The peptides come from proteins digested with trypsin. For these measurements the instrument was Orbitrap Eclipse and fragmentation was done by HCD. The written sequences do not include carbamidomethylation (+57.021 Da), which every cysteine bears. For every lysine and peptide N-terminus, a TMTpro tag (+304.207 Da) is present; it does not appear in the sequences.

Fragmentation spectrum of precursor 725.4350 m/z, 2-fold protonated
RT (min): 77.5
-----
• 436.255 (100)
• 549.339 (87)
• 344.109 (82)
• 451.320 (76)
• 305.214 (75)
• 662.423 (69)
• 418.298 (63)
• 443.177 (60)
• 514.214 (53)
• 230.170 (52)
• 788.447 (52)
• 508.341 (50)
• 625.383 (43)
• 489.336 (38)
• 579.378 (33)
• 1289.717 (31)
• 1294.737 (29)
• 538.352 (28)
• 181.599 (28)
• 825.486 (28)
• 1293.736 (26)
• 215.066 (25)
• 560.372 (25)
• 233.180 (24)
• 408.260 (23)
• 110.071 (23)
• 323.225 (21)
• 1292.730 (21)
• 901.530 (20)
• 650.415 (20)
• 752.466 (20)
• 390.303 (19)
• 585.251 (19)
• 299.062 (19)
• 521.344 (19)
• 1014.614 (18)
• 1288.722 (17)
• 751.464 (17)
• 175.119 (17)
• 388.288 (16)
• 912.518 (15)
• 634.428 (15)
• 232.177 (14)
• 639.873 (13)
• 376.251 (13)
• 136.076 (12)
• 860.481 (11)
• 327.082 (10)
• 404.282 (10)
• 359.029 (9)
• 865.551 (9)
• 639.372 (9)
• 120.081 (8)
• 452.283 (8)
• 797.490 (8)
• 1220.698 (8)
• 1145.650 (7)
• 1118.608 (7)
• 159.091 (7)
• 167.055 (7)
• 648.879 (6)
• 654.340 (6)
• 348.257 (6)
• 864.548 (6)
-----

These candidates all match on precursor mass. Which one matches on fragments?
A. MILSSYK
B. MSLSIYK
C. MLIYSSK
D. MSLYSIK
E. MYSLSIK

It's C: MLIYSSK.

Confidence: probable
Competing matches: MLLYSSK - outside chance
Fragment matches, assuming the first: 436.255 = b(1)+, 549.339 = b(2)+, 451.320 = y(1)+, 305.214 = intact tag, 662.423 = b(3)+, 788.447 = y(4)+, 625.383 = y(3)+, 538.352 = y(2)+, 825.486 = b(4)+, 408.260 = a(1)+, 901.530 = y(5)+, 521.344 = a(2)+, 1014.614 = y(6)+, 912.518 = b(5)+, 634.428 = a(3)+, 136.076 = imm. Y, 797.490 = a(4)+